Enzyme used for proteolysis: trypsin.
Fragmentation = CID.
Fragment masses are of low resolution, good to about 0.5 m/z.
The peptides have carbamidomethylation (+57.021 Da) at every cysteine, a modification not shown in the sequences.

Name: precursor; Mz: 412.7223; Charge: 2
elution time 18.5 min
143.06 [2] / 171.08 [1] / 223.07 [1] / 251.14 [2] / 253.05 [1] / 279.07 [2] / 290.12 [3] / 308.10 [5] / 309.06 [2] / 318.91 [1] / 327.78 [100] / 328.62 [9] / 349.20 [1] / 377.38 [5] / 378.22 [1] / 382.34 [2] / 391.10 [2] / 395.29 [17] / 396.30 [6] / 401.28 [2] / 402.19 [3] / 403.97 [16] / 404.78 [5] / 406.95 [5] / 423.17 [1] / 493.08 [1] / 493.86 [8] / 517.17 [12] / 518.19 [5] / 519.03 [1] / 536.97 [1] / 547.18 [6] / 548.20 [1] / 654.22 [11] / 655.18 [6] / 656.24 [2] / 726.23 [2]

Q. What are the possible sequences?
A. AVHDNLR - 99%

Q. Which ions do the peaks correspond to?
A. 402.19 is y(3), 517.17 is y(4), 654.22 is y(5), 327.78 is y(5) 2+, 377.38 is y(6) 2+, 308.10 is b(3), 290.12 is b(3)-H2O, 143.06 is a(2), 403.97 is parent-H2O 2+, 518.19 is y(4) isotope

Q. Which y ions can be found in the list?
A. y3, y4, y5 and y6.

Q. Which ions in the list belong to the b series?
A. b3.